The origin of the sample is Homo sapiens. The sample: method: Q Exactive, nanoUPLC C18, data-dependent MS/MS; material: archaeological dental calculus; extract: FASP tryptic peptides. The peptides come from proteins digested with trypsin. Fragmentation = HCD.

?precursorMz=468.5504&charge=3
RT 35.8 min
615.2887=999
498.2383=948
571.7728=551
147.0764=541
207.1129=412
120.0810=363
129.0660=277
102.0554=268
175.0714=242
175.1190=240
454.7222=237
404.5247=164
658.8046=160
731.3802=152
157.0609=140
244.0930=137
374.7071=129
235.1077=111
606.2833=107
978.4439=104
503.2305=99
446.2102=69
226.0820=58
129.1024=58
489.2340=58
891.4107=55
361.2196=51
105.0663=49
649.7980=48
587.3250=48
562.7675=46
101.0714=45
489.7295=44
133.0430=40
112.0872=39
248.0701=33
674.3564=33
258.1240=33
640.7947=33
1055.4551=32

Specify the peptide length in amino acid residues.
Number of residues: 13.

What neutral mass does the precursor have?
The neutral mass is 1402.629 Da, from (m/z − 1.00728) × 3.

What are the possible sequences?
SSSFSC(cam)GSSRSVR
Estimated probability: 99%

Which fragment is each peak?
175.1190 [y1 +R], 361.2196 [y3 +SV], 374.7071 [y7^2], 454.7222 [y8^2 +C(cam)], 498.2383 [y9^2 +S], 571.7728 [y10^2 +F], 615.2887 [y11^2 +S], 658.8046 [y12^2 +S], 175.0714 [b2 +SS], 587.3250 [y5-NH3], 674.3564 [y6-NH3], 731.3802 [y7-NH3], 891.4107 [y8-NH3], 446.2102 [y8-NH3^2], 978.4439 [y9-NH3], 489.2340 [y9-H2O^2], 489.7295 [y9-NH3^2], 562.7675 [y10-H2O^2], 606.2833 [y11-H2O^2], 649.7980 [y12-H2O^2], 157.0609 [b2-H2O], 244.0930 [b3-H2O], 147.0764 [a2], 207.1129 [int SF-CO], 235.1077 [int SF], 248.0701 [int SC(cam)], 112.0872 [immonium R-NH3], 120.0810 [immonium F], 133.0430 [immonium C(cam)]

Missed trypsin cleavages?
1; cleavage was missed after R10.